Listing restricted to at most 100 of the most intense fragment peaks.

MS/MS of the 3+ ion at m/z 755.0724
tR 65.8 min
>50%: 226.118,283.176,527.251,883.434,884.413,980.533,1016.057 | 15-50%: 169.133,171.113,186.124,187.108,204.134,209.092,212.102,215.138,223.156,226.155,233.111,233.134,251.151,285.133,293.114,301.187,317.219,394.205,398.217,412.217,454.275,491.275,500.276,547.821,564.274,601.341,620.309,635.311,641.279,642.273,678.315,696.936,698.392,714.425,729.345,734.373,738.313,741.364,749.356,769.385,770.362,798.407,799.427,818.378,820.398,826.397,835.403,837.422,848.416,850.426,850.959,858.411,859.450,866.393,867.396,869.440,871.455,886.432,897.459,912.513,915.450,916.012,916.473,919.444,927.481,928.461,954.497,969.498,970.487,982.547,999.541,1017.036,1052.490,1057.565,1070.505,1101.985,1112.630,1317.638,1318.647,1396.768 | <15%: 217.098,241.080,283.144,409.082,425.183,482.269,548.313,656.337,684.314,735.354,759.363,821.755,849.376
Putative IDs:
  VTNRNITLSLVANPSHLEAVD | 0.99
PTMs: none | Formula: C97H163N29O33 | Calculated mass: 2262.1968 Da | Precursor error: -0.6 ppm | Intensity explained: 26% | Protein: 2-oxoglutarate dehydrogenase-like, mitochondrial (Ogdhl, E9Q7L0) | Position in protein: 367-387 | Observed mass: 2262.195 Da | Stretches of unproven order: V1-I6, A12-N13, S15-H16, V20-D21
Fragment assignments: 233.111 = y2 +VD; 770.362 = y7; 867.396 = y8 +P; 1052.490 = y10 +AN; 698.392 = b6; 799.427 = b7 +T; 912.513 = b8 +L; 999.541 = b9 +S; 500.276 = b9++; 1112.630 = b10 +L; 1396.768 = b13 +VAN; 859.450 = b16++ +PSH; 916.012 = b17++ +L; 980.533 = b18++ +E; 1016.057 = b19++ +A; 982.547 = b9-NH3; 491.275 = b9-H2O++; 547.821 = b10-H2O++; 548.313 = b10-NH3++; 850.959 = b16-NH3++; 564.274 = int. PSHLE; 635.311 = int. PSHLEA

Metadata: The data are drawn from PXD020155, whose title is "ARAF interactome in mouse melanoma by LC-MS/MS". This sample is of Mus musculus origin. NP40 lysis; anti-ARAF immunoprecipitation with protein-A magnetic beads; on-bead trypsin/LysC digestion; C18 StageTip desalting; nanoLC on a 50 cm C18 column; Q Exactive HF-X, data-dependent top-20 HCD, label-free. Recorded for this sample: strain: NRAS-mutated mouse melanoma cells; material: cultured melanoma cells; medium: HAM F-12 with 10% fetal bovine serum; extract: anti-ARAF immunoprecipitation, on-bead tryptic digest. Proteins were cut into peptides with trypsin. Fragmentation was carried out by HCD, with Q Exactive HF-X as the instrument.